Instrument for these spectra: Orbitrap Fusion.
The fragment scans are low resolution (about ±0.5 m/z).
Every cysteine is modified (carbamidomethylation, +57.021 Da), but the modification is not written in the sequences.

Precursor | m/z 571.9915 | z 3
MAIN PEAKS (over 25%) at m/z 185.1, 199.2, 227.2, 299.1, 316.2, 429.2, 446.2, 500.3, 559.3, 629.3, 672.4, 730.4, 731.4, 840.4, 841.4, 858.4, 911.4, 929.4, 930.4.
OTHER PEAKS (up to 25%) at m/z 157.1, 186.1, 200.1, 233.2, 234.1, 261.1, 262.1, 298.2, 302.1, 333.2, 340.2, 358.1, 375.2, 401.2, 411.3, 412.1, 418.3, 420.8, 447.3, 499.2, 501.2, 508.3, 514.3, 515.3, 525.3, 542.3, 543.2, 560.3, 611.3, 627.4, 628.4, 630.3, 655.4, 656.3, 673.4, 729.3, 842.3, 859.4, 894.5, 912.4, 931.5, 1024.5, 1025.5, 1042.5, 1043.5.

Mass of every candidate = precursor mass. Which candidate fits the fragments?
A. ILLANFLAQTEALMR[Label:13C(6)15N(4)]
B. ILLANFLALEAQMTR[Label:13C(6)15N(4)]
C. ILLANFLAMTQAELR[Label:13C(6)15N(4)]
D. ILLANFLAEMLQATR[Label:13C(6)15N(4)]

A. Matches (b and y ions) = 14 for A, 10 for B, 11 for C and 11 for D.

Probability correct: 0.99
Fragment assignments: y1+ at 185.1 | a2+ at 199.2 | b2+ at 227.2 | y2-H2O+ at 298.2 | y2-NH3+ at 299.1 | y2+ at 316.2 | b3+ at 340.2 | b4+ at 411.3 | y3+ at 429.2 | y4+ at 500.3 | y4+ M+1 at 501.2 | b5-NH3+ at 508.3 | b5+ at 525.3 | y5-H2O+ at 611.3 | y5+ at 629.3 | y5+ M+1 at 630.3 | b6-NH3+ at 655.4 | b6-NH3+ M+1 at 656.3 | b6+ at 672.4 | b6+ M+1 at 673.4 | y6+ at 730.4 | y6+ M+1 at 731.4 | y7+ at 858.4 | y7+ M+1 at 859.4 | y8+ at 929.4 | y8+ M+1 at 930.4 | y9+ at 1042.5 | y9+ M+1 at 1043.5